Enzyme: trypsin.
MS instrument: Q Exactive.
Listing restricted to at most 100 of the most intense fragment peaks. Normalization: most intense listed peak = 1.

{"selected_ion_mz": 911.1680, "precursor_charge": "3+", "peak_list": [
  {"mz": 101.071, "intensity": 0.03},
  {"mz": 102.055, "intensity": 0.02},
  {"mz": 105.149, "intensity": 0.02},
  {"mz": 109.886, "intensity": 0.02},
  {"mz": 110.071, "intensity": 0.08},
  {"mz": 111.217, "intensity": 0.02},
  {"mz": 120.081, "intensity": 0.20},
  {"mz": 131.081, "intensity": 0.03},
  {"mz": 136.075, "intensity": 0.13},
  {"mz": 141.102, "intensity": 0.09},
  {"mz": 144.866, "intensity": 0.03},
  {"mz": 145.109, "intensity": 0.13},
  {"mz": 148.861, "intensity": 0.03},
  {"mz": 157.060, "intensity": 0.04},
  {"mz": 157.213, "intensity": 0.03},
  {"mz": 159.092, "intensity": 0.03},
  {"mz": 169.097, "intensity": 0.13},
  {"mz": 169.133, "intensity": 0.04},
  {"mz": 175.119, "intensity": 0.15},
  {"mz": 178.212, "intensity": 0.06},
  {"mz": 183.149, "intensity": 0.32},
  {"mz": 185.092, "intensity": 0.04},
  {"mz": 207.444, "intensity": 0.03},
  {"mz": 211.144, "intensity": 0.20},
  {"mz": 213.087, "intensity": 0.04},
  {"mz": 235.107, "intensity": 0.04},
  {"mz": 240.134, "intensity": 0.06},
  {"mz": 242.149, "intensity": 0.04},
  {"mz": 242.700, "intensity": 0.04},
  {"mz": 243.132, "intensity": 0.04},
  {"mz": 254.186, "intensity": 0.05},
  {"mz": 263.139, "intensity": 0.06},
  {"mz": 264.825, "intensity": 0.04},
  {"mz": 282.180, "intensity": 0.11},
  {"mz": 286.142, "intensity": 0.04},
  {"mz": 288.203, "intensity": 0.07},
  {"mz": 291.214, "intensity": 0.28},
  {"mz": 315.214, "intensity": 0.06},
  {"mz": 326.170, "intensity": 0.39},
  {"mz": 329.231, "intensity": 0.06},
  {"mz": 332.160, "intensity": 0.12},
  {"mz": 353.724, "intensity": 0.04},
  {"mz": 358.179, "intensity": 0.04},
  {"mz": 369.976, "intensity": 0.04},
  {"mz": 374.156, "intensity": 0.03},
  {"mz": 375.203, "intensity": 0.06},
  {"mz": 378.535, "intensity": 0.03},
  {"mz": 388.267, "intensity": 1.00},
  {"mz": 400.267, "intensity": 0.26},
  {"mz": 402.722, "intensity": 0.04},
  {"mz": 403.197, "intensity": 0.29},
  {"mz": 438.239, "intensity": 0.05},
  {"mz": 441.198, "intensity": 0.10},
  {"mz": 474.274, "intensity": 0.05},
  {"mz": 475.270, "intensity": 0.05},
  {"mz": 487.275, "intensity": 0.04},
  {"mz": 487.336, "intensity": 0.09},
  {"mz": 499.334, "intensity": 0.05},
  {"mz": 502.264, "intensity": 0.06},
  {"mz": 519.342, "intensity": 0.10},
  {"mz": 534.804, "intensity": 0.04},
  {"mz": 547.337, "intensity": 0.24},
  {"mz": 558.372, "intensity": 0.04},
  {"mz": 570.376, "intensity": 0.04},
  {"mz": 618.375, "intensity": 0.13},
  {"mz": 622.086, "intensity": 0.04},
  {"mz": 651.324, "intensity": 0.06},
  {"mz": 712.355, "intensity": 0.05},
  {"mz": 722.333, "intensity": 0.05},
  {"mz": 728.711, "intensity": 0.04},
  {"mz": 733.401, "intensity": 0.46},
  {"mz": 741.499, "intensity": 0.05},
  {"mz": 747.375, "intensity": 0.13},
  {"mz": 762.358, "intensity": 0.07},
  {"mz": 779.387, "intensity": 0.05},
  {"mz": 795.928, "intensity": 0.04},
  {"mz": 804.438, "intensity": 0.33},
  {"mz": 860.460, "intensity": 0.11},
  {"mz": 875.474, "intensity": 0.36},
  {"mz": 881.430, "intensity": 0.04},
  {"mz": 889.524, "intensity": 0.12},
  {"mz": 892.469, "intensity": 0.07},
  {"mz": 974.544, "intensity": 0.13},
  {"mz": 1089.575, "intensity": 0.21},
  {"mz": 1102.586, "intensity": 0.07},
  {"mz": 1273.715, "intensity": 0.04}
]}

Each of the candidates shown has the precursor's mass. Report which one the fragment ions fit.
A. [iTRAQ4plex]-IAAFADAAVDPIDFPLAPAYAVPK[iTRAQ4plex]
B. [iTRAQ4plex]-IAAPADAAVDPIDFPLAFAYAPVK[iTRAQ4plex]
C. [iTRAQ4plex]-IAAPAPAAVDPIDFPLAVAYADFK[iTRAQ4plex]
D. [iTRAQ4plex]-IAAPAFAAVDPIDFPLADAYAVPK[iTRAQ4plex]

The answer is A. Matched b and y fragment ions: 14 for A, 5 for B, 3 for C and 6 for D.

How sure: confident
Annotation: immonium F = 120.081, immonium Y = 136.075, AP-CO internal = 141.102, cleaved tag = 145.109, AP internal = 169.097, PI-CO internal = 183.149, DP-CO internal = 185.092, PI internal = 211.144, DP internal = 213.087, AY internal = 235.107, APA internal = 240.134, AAV internal = 242.149, PLA internal = 282.180, AVD internal = 286.142, y1 = 291.214, DPI internal = 326.170, b2 = 329.231, PAY internal = 332.160, y2 = 388.267, b3 = 400.267, APAY internal = 403.197, DPID internal = 441.198, y3 = 487.336, PAYAV internal = 502.264, a4 = 519.342, b4 = 547.337, y4 = 558.372, b5 = 618.375, b6 = 733.401, b7 = 804.438, b8 = 875.474, y7 = 889.524, b9 = 974.544, b10 = 1089.575